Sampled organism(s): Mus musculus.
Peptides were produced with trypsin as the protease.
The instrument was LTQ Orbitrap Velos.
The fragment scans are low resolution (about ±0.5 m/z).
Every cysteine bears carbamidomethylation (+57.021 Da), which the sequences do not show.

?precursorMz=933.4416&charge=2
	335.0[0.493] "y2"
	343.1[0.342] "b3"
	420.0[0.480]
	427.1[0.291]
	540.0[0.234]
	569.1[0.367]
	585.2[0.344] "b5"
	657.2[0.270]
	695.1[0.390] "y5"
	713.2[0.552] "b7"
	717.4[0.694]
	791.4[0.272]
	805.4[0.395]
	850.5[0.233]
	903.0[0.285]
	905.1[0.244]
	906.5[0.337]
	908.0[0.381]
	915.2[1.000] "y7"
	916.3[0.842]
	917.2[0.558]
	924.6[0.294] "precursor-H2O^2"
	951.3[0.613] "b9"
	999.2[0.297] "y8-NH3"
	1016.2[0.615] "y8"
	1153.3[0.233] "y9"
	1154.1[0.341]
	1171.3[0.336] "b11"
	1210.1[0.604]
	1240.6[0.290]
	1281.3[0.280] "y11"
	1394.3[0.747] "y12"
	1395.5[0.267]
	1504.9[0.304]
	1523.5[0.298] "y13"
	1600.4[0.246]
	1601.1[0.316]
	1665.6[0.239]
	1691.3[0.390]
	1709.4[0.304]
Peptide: VSRELAGHTGYLSCCR (99%)
PTMs: only the fixed ones
Monoisotopic mass: 1864.8672 Da
Mass error: +0.8 ppm
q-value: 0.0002
Protein: Guanine nucleotide-binding protein G(I)/G(S)/G(T) subunit beta-1 (Gnb1, P62874)
Measured neutral mass: 1864.869 Da